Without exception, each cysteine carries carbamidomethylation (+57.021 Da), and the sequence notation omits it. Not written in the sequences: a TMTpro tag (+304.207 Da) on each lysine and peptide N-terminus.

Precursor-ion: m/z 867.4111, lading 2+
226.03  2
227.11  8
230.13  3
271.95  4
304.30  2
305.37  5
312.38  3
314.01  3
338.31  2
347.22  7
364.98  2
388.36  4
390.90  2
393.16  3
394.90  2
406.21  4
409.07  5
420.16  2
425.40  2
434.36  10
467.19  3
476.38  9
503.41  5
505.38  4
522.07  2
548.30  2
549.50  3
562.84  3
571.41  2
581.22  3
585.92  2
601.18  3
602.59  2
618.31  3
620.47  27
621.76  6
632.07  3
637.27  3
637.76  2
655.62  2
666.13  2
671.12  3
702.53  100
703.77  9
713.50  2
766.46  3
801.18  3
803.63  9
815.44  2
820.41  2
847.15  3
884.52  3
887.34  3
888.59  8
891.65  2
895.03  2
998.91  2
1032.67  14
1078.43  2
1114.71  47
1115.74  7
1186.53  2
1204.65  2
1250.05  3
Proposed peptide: EADPEADPEEATR
Confidence in the match: very high
Alternatives: none close
PTMs: only the fixed ones
Formula: C65[13C]7H113N17[15N]2O30
Calculated monoisotopic mass: 1732.8076 Da
Share of listed intensity explained: 58%
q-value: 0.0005
Protein match: Protein AATF (Aatf, Q9JKX4)
Protein positions: 21-33
Taxon: Mus musculus
Interpreted peaks: y6 702.53; y10 1114.71; b3 620.47; b7 1032.67; b1 434.36; y4 476.38; y8 888.59; y10 iso1 1115.74; y3 347.22; b2 505.38

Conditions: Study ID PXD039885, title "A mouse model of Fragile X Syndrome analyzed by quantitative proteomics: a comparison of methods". Taxon: Mus musculus. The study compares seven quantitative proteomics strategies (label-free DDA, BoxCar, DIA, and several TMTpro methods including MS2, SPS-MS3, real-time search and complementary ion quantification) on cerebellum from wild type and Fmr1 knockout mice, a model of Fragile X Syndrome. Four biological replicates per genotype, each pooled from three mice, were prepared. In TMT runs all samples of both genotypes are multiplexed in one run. Sample conditions: material: cerebellum; tmt mix: wild type and Fmr1 knockout. Proteins were subjected to digestion with trypsin. The instrument in this experiment was Orbitrap Eclipse; ions were fragmented by HCD. Fragment m/z values are accurate only to about 0.5.